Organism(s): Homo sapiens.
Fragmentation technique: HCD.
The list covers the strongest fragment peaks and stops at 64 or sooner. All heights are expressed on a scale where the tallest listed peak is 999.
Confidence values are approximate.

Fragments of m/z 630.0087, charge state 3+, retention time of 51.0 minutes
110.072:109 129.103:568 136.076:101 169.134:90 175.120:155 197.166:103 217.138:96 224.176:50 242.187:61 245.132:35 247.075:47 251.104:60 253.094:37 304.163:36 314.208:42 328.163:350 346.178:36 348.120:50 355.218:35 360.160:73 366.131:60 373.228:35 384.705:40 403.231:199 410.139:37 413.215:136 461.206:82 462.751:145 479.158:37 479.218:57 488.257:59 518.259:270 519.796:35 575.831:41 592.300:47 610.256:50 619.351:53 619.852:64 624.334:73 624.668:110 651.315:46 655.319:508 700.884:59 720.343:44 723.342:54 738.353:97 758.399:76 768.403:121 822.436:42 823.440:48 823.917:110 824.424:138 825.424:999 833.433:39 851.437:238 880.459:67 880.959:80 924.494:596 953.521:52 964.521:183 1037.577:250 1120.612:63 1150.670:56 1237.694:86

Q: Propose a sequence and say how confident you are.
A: KLMDYSLLVGIHDVER [confident]

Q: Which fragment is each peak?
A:
ion	m/z
Imm-H	110.072
Imm-Y	136.076
y1	175.120
int(LM-28)	217.138
b2-18	224.176
b2	242.187
int(LM)	245.132
int(MD)	247.075
int(YS)	251.104
int(HD)	253.094
y2	304.163
int(SLL)	314.208
y5^2	328.163
int(DYS-18)	348.120
b3-18	355.218
int(LMD)	360.160
int(DYS)	366.131
b3	373.228
y6^2	384.705
y3	403.231
int(MDY)	410.139
y7^2	413.215
y8^2	462.751
int(DYSL)	479.218
b4	488.257
y4	518.259
y10^2	575.831
y11^2	619.351
y11^2+i	619.852
p-17^3	624.334
p-17^3+i	624.668
b5	651.315
y5	655.319
y12^2	700.884
b6-18	720.343
b6	738.353
y13^2	758.399
y6	768.403
a7	823.440
y14^2	823.917
y14^2+i	824.424
y7	825.424
b7-18	833.433
b7	851.437
y15^2	880.459
y15^2+i	880.959
y8	924.494
b8	964.521
y9	1037.577
b10	1120.612
y10	1150.670
y11	1237.694

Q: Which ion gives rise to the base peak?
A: m/z 825.424 is labelled y7, which refers to the last 7 residues (GIHDVER), charge 1+.

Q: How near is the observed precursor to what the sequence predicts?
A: m/z calculated: 630.0047. Resulting error: +6.3 ppm.